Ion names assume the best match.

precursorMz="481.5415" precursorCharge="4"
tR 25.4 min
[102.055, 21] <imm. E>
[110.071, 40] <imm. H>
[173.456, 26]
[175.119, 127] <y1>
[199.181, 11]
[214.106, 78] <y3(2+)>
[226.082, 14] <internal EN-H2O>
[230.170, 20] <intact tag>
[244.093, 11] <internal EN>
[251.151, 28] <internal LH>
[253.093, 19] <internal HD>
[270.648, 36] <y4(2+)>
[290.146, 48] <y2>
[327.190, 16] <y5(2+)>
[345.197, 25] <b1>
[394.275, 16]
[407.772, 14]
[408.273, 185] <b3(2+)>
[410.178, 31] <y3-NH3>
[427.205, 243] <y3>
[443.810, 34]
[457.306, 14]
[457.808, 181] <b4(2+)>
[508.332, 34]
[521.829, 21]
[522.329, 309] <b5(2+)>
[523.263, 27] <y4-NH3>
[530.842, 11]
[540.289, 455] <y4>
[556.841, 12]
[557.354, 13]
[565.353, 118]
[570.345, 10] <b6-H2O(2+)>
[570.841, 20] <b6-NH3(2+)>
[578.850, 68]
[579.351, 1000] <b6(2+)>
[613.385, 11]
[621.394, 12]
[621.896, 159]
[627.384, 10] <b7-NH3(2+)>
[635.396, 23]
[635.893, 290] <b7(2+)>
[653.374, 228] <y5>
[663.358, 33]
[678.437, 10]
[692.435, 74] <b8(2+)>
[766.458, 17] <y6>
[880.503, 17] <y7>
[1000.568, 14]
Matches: {"(tmt)-DLK(tmt)VENILLHDR": "99%"}
Formula: C80[13C]8H149N21[15N]2O24
Precursor mass error: +0.7 ppm
Intensity explained: 85%
Bonds covered: 10 of 11
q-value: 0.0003
From protein: AP2-associated protein kinase 1 (AAK1, Q2M2I8)
Residues: 176-187
Protein's organism: Homo sapiens
Measured neutral mass: 1922.137 Da

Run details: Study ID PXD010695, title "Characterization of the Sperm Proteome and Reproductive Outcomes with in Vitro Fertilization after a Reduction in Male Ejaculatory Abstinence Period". Derived from Homo sapiens. Experimental condition: material: sperm from semen; clinical group: normal. The enzyme used for digestion was trypsin. Mass spectrometer Orbitrap Fusion, fragmentation HCD.